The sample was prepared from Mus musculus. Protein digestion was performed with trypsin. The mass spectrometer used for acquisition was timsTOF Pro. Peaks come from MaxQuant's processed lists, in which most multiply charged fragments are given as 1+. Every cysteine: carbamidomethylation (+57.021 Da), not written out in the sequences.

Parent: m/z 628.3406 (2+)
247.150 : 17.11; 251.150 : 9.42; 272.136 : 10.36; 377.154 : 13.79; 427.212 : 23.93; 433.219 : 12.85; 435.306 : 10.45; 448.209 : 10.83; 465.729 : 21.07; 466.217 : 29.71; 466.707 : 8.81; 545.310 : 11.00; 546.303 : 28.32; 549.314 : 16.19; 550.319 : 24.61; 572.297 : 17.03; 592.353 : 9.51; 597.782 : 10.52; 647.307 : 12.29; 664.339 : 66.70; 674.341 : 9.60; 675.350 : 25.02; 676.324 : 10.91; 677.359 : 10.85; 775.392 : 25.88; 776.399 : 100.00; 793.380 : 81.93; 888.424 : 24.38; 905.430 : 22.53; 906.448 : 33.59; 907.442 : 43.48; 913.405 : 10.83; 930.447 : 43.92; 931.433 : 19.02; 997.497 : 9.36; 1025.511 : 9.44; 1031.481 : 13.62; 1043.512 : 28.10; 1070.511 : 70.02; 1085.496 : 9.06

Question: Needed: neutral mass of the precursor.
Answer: By the relation M = (m/z − 1.00728) × 2, M is 1254.667 Da.

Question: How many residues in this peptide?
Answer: Residue count: 10.

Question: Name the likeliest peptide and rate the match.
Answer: IVIHEN[Deamidated]FINR
How sure: confident, 98%
Other contenders: -

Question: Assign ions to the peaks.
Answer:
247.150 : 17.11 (unknown); 251.150 : 9.42 (unknown); 272.136 : 10.36 (y2-NH3); 377.154 : 13.79 (unknown); 427.212 : 23.93 (unknown); 433.219 : 12.85 (unknown); 435.306 : 10.45 (unknown); 448.209 : 10.83 (unknown); 465.729 : 21.07 (y7^2); 466.217 : 29.71 (unknown); 466.707 : 8.81 (unknown); 545.310 : 11.00 (unknown); 546.303 : 28.32 (unknown); 549.314 : 16.19 (y4); 550.319 : 24.61 (unknown); 572.297 : 17.03 (unknown); 592.353 : 9.51 (b5); 597.782 : 10.52 (unknown); 647.307 : 12.29 (y5-NH3); 664.339 : 66.70 (y5); 674.341 : 9.60 (unknown); 675.350 : 25.02 (unknown); 676.324 : 10.91 (unknown); 677.359 : 10.85 (unknown); 775.392 : 25.88 (unknown); 776.399 : 100.00 (unknown); 793.380 : 81.93 (y6); 888.424 : 24.38 (unknown); 905.430 : 22.53 (unknown); 906.448 : 33.59 (unknown); 907.442 : 43.48 (unknown); 913.405 : 10.83 (y7-NH3); 930.447 : 43.92 (y7); 931.433 : 19.02 (unknown); 997.497 : 9.36 (unknown); 1025.511 : 9.44 (y8-H2O); 1031.481 : 13.62 (unknown); 1043.512 : 28.10 (y8); 1070.511 : 70.02 (unknown); 1085.496 : 9.06 (unknown)

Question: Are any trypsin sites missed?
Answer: No site was missed.